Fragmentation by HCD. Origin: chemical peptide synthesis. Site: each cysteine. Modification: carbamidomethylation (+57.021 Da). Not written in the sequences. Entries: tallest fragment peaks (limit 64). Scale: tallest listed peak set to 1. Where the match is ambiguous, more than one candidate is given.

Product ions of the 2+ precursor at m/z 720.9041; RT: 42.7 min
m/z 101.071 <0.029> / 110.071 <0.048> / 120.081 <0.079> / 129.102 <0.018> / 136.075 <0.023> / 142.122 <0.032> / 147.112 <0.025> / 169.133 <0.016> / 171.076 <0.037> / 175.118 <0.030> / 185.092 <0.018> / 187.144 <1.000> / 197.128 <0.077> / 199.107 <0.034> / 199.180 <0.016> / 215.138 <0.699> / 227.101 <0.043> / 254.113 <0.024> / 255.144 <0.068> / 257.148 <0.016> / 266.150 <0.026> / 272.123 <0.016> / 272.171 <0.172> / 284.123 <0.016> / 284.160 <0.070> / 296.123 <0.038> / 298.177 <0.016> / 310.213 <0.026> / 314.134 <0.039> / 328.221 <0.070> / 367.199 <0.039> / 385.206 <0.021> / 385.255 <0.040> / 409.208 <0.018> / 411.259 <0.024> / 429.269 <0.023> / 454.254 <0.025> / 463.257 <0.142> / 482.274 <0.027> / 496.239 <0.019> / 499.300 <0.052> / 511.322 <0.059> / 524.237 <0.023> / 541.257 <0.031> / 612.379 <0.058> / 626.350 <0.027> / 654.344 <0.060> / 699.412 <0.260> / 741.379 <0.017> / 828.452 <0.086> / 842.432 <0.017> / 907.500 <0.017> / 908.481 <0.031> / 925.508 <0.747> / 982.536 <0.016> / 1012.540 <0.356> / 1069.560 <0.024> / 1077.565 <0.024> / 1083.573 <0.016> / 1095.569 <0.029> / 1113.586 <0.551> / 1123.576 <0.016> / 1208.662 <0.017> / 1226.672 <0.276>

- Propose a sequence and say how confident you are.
  TIITSPESLNLPR
How sure: confident

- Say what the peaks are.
  y1 (175.118), SP internal (185.092), a2 (187.144), b2-H2O (197.128), PE-CO internal (199.107), b2 (215.138), PE internal (227.101), y2-NH3 (255.144), y2 (272.171), SPE-H2O internal (296.123), b3-H2O (310.213), SPE internal (314.134), b3 (328.221), y3 (385.255), b4-H2O (411.259), b4 (429.269), y8-H2O++ (454.254), y8++ (463.257), y4-NH3 (482.274), y4 (499.300), PESLN internal (541.257), y5 (612.379), PESLNL internal (654.344), y6 (699.412), y7 (828.452), y8-H2O (907.500), y8-NH3 (908.481), y8 (925.508), y9 (1012.540), y10-H2O (1095.569), y10 (1113.586), y11-H2O (1208.662), y11 (1226.672)

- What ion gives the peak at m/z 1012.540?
  Peak m/z 1012.540 -> y9: the last 9 residues (SPESLNLPR), charge 1+.

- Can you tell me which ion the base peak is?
  For m/z 187.144, the assignment is a2: the first 2 residues (TI), charge 1+, minus CO.

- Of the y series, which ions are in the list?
  y1, y2, y3, y4, y5, y6, y7, y8, y9, y10 and y11.